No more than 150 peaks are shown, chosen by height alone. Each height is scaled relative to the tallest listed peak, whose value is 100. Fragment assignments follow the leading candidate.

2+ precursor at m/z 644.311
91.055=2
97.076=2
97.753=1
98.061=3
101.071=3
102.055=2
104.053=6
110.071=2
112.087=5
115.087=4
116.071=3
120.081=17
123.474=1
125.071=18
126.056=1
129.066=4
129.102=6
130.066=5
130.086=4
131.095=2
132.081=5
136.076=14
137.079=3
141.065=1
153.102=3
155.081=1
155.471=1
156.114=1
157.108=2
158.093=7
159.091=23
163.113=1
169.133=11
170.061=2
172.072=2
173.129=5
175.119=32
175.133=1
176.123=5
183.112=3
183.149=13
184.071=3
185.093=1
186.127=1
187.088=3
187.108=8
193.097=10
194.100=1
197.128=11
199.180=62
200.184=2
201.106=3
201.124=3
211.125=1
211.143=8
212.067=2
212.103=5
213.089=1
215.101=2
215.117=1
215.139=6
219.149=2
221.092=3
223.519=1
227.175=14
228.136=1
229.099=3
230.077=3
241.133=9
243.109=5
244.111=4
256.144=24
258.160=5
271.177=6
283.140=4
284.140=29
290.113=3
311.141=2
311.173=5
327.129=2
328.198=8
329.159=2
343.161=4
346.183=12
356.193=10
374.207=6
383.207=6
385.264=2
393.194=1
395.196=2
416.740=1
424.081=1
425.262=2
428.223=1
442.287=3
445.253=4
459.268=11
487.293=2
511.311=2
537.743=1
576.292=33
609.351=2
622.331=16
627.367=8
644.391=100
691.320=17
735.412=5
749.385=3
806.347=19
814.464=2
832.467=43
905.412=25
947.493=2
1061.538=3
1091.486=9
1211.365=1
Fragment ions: 104.053 is immonium M; 112.087 is immonium R-NH3; 157.108 is y1-H2O; 158.093 is y1-NH3; 159.091 is immonium W; 169.133 is a2; 175.119 is y1; 176.123 is y1 isotope; 197.128 is b2; 383.207 is b3; 428.223 is y4-NH3; 445.253 is y4; 537.743 is y9-NH3++; 576.292 is y5; 691.320 is y6; 806.347 is y7; 905.412 is y8; 1091.486 is y9
Peptide matches:
* VPWVDDMGNVR | 0.99
Formula: C56H86N16O17S; Theoretical neutral mass: 1286.6078 Da; Matched intensity: 25%; Bond coverage: 7 of 10; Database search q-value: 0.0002; Taxon: Priestia megaterium; Order not fixed by the main ion series: V1-P2, G8-V10
Probably co-isolated: LLNDPLYIGNR [z=2] - 227.175 is b2; 346.183 is y3; 459.268 is y4; 622.331 is y5; 735.412 is y6; 832.467 is y7; 947.493 is y8; 1061.538 is y9

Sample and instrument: Origin (species): Priestia megaterium NBRC 15308 = ATCC 14581. The study examines the expression of two isoleucyl-tRNA synthetase genes (ileS1, constitutive; ileS2, stress-induced and conferring mupirocin resistance) in Priestia megaterium. Cells were grown under control conditions and with mupirocin, and their proteomes were analysed. Experimental condition: strain: NBRC 15308 (ATCC 14581). Peptides were generated by digestion with trypsin. Spectra from Q Exactive.